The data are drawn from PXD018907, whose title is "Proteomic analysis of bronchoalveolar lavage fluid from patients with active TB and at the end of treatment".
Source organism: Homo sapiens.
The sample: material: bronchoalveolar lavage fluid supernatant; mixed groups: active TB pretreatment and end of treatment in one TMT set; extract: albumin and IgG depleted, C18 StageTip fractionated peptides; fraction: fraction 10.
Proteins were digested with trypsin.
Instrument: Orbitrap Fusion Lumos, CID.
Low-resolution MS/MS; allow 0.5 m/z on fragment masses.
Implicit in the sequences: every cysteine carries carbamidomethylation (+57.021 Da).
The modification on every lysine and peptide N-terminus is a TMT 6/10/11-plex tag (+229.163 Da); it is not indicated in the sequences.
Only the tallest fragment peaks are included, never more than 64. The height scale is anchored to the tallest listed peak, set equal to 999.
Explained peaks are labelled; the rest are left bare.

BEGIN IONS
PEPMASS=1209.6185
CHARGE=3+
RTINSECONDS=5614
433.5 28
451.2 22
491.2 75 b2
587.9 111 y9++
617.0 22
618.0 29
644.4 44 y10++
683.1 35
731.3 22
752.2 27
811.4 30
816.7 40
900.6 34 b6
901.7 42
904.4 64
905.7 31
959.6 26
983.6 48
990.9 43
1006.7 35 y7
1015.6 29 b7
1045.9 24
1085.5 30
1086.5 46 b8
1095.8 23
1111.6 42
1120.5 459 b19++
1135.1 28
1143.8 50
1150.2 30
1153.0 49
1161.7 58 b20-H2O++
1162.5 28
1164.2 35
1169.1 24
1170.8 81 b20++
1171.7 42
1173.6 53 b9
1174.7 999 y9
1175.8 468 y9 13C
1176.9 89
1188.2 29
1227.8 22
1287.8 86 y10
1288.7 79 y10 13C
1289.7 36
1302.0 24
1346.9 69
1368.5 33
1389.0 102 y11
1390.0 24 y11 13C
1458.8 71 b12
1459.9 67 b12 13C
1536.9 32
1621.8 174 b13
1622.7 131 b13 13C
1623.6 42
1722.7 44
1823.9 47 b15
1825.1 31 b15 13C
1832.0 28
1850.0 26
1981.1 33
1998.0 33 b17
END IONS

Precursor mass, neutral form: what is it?
Multiplying (m/z − 1.00728) by 3 gives a neutral mass of 3625.834 Da.

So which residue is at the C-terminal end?
It is lysine (K).

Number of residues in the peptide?
30 residues.

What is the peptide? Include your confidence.
NFPPSQDASGDLYTTSSQLTLPATQCLAGK
ID confidence: 99%
Competing matches: none close

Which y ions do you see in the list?
y7, y9, y10 and y11.

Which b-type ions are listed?
b2, b6, b7, b8, b9, b12, b13, b15, b17, b19 and b20.

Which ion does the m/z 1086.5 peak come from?
You are looking at b8 at m/z 1086.5, which corresponds to the first 8 residues (NFPPSQDA), charge 1+.

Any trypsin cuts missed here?
There are none.